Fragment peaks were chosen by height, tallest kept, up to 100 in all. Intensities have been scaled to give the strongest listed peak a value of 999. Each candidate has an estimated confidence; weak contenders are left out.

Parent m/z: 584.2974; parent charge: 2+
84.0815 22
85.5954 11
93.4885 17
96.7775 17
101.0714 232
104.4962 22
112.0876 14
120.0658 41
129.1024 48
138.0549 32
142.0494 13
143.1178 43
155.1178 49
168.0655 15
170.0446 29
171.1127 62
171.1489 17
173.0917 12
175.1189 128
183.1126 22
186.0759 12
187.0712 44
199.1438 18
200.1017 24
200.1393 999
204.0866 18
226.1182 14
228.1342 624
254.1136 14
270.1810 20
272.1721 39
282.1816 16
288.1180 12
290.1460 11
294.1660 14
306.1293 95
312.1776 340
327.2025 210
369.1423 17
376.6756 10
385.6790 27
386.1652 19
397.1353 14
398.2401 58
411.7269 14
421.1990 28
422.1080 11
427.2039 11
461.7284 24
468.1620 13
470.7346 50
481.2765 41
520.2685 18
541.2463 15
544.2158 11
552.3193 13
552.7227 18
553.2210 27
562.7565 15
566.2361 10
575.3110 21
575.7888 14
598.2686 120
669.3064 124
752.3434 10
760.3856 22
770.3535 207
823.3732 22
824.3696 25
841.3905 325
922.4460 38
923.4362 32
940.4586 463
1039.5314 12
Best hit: (+57.02)-AVVATAGNDHR (0.80)
Observed mass: 1166.580 Da
Fragment annotation: a2 = 200.14 | b2 = 228.13 | y9 = 940.46 | y2 = 312.18 | y8 = 841.39 | a1 = 101.07 | b3 = 327.20 | y7 = 770.35 | y1 = 175.12 | y6 = 669.31 | y5 = 598.27 | internal-VA = 171.11 | b4 = 398.24 | y9++ = 470.73 | internal-VA-CO = 143.12 | b5-H2O = 481.28 | y9-H2O = 922.45 | y9-NH3 = 923.44 | y8++ = 421.20 | y7++ = 385.68 | y8-NH3 = 824.37 | y9-H2O++ = 461.73 | y8-H2O = 823.37 | internal-VVA = 270.18 | internal-VV = 199.14 | y10++ = 520.27 | internal-VV-CO = 171.15 | y4 = 541.25 | y2-H2O = 294.17 | parent-NH3++ = 575.79 | immonium R-NH3 = 112.09 | b6-H2O = 552.32 | y10 = 1039.53 | internal-AT = 173.09 | y3 = 427.20 | y7-H2O = 752.34 | y7-H2O++ = 376.68

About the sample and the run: The enzyme used for digestion was trypsin. Data were collected with HCD fragmentation on Q Exactive.